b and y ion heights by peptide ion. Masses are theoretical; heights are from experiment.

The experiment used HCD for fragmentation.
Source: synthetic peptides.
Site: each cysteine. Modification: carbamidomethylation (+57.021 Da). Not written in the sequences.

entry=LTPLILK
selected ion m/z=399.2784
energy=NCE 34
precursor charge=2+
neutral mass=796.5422
m/z, I, Ion
147.11, 60, y_1
215.14, 57, b_2
260.20, 82, y_2
292.21, 47, y_5^2
312.19, 19, b_3
373.28, 71, y_3
425.28, 10, b_4
486.36, 42, y_4
583.42, 100, y_5
684.47, 12, y_6
//

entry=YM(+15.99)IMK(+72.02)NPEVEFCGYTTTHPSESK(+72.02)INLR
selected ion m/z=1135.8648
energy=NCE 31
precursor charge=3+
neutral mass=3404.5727
m/z, I, Ion
175.12, 54, y_1
311.11, 100, b_2
402.25, 5, y_3
424.19, 75, b_3
515.33, 2, y_4
555.23, 27, b_4
558.31, 14, y_9^2
662.30, 12, b_10^2
755.35, 19, b_5
802.48, 10, y_6
869.39, 6, b_6
888.45, 23, y_15^2
1115.61, 79, y_9
1156.05, 34, y_19^2
1194.55, 6, b_9
1238.04, 2, b_20^2
1252.66, 1, y_10
1269.10, 2, y_21^2
1426.18, 2, y_23^2
1454.76, 8, y_12
1555.81, 15, y_13
1616.24, 12, b_26^2
1775.89, 24, y_15
//

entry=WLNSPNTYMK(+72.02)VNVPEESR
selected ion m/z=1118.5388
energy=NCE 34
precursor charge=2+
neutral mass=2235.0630
m/z, I, Ion
175.12, 21, y_1
262.15, 24, y_2
300.17, 17, b_2
391.19, 8, y_3
414.21, 10, b_3
501.25, 3, b_4
617.29, 100, y_5
716.36, 18, y_6
813.39, 8, b_7
830.40, 43, y_7
929.47, 33, y_8
1107.49, 3, b_9
1129.58, 27, y_9
1260.63, 35, y_10
1423.69, 22, y_11
1524.74, 10, y_12
1638.78, 7, y_13
1735.83, 26, y_14
1936.91, 4, y_16
//

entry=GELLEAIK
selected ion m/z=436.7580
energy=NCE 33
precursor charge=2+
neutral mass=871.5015
m/z, I, Ion
147.11, 63, y_1
187.07, 86, b_2
260.20, 39, y_2
287.18, 3, y_5^2
300.16, 21, b_3
331.23, 45, y_3
413.24, 4, b_4
460.28, 68, y_4
573.36, 100, y_5
686.44, 79, y_6
//

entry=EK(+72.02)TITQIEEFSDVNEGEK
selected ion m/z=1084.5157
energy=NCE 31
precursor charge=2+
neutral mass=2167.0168
m/z, I, Ion
147.11, 9, y_1
330.17, 71, b_2
333.18, 52, y_3
431.21, 100, b_3
462.22, 11, y_4
544.30, 17, b_4
576.26, 43, y_5
577.25, 14, y_10^2
645.35, 26, b_5
675.33, 42, y_6
773.40, 8, b_6
790.36, 8, y_7
869.41, 5, y_15^2
877.39, 58, y_8
886.49, 10, b_7
1015.53, 6, b_8
1024.46, 28, y_9
1144.57, 3, b_9
1153.50, 32, y_10
1282.54, 84, y_11
1291.64, 2, b_10
1395.63, 58, y_12
1523.69, 9, y_13
1624.73, 45, y_14
1737.82, 7, y_15
1838.87, 13, y_16
//

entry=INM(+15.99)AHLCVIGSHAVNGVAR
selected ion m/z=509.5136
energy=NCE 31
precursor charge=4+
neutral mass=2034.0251
m/z, I, Ion
175.12, 58, y_1
228.13, 16, b_2
246.16, 6, y_2
304.17, 2, y_9^3
343.70, 1, y_7^2
345.22, 3, y_3
348.68, 1, b_6^2
402.25, 42, y_4
412.23, 28, y_8^2
428.69, 6, b_7^2
474.23, 1, b_13^3
484.26, 16, y_10^2
516.29, 28, y_5
540.80, 15, y_11^2
545.27, 1, b_15^3
563.28, 3, b_10^2
583.27, 4, b_5
590.33, 17, y_12^2
606.80, 1, b_11^2
615.36, 30, y_6
620.98, 2, b_18^3
641.32, 3, y_18^3
686.39, 100, y_7
726.89, 1, y_14^2
823.45, 11, y_8
910.49, 2, y_9
967.51, 6, y_10
1080.59, 2, y_11
1179.66, 2, y_12
//

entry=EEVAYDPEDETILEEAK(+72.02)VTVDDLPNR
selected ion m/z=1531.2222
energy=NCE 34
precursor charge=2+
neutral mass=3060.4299
m/z, I, Ion
175.12, 100, y_1
259.09, 33, b_2
386.21, 42, y_3
499.30, 44, y_4
929.47, 56, y_8
//

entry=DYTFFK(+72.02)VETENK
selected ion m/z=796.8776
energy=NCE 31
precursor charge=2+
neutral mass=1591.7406
m/z, I, Ion
147.11, 46, y_1
261.16, 100, y_2
279.10, 87, b_2
380.15, 55, b_3
460.24, 6, y_7^2
491.25, 76, y_4
527.21, 8, b_4
602.28, 2, b_9^2
607.31, 16, y_9^2
620.29, 65, y_5
666.80, 6, b_10^2
674.28, 9, b_5
719.36, 80, y_6
723.82, 5, b_11^2
739.36, 2, y_11^2
874.40, 8, b_6
919.47, 75, y_7
973.47, 1, b_7
1066.54, 62, y_8
1102.51, 3, b_8
1213.61, 18, y_9
1314.66, 8, y_10
1332.60, 3, b_10
//